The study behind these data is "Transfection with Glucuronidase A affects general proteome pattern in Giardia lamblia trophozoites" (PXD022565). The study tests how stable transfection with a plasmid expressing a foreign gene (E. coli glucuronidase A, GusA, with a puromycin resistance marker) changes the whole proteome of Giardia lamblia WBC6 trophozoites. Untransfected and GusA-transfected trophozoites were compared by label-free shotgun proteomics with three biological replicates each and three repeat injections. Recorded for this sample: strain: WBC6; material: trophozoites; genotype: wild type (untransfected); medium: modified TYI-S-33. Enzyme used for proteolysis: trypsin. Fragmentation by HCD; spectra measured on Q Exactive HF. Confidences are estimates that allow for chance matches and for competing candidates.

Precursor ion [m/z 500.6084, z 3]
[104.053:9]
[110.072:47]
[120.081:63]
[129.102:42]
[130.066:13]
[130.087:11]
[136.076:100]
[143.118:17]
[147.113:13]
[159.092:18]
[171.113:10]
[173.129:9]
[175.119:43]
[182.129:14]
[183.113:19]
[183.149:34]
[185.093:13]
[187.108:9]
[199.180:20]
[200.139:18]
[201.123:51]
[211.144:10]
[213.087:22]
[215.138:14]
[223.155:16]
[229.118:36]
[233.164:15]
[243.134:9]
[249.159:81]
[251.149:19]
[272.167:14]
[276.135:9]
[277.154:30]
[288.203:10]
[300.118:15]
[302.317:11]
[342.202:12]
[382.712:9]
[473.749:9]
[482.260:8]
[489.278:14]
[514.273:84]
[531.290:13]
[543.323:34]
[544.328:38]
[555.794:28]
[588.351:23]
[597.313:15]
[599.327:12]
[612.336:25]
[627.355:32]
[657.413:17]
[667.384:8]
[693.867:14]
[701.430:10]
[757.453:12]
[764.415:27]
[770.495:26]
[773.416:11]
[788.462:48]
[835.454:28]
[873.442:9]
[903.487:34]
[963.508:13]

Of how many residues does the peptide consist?
A total of 12 residues.

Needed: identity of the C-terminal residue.
R (arginine).

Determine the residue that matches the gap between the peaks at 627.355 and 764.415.
The match is histidine (H): gap 137.060, residue mass 137.059.

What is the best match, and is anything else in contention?
IYIFQAHLPQNR, probability 0.99

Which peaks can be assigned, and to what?
* 110.072 = Imm-H
* 120.081 = Imm-F
* 136.076 = Imm-Y
* 175.119 = y(1)
* 183.149 = internal LP-CO
* 211.144 = internal LP
* 223.155 = internal HL-CO
* 249.159 = a(2)
* 251.149 = internal HL
* 276.135 = internal FQ
* 277.154 = b(2)
* 382.712 = y(6)++
* 473.749 = y(8)-NH3++
* 482.260 = y(8)++
* 514.273 = y(4)
* 555.794 = y(9)++
* 612.336 = y(10)++
* 627.355 = y(5)
* 693.867 = y(11)++
* 764.415 = y(6)
* 835.454 = y(7)
* 963.508 = y(8)

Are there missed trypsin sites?
Zero.

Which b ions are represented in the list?
b2.

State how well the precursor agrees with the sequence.
m/z (calc) = 500.6088; error = -0.7 ppm.

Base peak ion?
That peak, m/z 136.076, is Imm-Y: the immonium ion of tyrosine.